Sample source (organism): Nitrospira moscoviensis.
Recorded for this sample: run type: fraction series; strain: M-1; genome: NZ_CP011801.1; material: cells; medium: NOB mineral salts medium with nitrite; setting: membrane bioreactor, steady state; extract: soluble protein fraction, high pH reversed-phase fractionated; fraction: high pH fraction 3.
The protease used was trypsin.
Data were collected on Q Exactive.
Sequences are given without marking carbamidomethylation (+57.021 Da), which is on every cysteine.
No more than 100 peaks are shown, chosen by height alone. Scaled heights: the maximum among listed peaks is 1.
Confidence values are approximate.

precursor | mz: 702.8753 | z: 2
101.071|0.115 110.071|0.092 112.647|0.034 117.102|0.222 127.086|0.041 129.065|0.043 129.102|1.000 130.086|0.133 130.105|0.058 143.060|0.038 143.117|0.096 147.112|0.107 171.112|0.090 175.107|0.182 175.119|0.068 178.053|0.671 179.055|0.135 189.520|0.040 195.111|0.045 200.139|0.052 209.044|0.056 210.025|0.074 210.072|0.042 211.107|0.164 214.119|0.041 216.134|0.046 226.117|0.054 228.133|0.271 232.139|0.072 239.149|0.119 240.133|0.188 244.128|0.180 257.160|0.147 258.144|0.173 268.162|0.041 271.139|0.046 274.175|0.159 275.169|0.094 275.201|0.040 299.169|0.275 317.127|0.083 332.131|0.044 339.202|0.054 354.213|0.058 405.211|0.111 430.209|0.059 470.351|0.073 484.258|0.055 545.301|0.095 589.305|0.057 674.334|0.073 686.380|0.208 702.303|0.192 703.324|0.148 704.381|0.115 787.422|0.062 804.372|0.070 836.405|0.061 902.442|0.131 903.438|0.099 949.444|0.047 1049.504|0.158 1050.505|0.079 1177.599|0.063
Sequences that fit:
1) VQKFDLEGNVQK (confident)
Formula: C62H101N17O20
Organism: Nitrospira moscoviensis
Precursor neutral mass: 1403.736 Da
Residues the ladder does not order: V1-Q2, G8-V10
Peak labels:
101.071: imm. Q
129.102: y1-H2O
130.086: y1-NH3
130.105: y1-H2O 13C
147.112: y1
200.139: a2
211.107: b2-NH3
228.133: b2
257.160: y2-H2O
258.144: y2-NH3
271.139: GNV internal
275.169: y2
339.202: b3-NH3
545.301: y5
589.305: y10(2+)
674.334: y6
787.422: y7
902.442: y8
903.438: y8 13C
1049.504: y9
1050.505: y9 13C
1177.599: y10